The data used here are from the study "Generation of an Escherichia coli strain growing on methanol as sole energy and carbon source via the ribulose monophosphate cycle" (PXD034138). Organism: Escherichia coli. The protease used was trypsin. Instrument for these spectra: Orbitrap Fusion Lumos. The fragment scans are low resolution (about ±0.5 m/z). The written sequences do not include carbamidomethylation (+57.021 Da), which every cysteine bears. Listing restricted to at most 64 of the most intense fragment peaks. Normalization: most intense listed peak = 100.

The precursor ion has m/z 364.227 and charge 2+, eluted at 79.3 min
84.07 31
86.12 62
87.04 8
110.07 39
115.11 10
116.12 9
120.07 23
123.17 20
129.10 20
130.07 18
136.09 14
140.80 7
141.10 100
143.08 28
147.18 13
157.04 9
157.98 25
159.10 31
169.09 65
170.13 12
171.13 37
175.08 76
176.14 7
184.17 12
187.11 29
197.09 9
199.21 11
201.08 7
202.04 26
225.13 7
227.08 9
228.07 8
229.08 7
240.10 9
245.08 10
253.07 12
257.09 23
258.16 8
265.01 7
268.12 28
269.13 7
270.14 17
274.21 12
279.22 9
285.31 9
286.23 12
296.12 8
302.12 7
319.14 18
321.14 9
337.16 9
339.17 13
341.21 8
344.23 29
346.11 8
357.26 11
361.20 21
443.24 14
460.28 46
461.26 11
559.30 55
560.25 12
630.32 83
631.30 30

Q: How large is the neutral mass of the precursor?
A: Computed: 726.439 Da. Method: (m/z − 1.00728) × 2.

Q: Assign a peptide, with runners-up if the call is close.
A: PAVVSVR (very high)

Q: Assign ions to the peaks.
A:
141.10  a2
157.04  y1-H2O
169.09  b2
175.08  y1
240.10  a3
257.09  y2-NH3
268.12  b3
274.21  y2
361.20  y3
443.24  y4-NH3
460.28  y4
461.26  y4 M+1
559.30  y5
560.25  y5 M+1
630.32  y6
631.30  y6 M+1

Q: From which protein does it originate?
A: Periplasmic pH-dependent serine endoprotease DegQ (degQ, P39099), residues 51 to 57.

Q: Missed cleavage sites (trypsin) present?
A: The peptide contains none.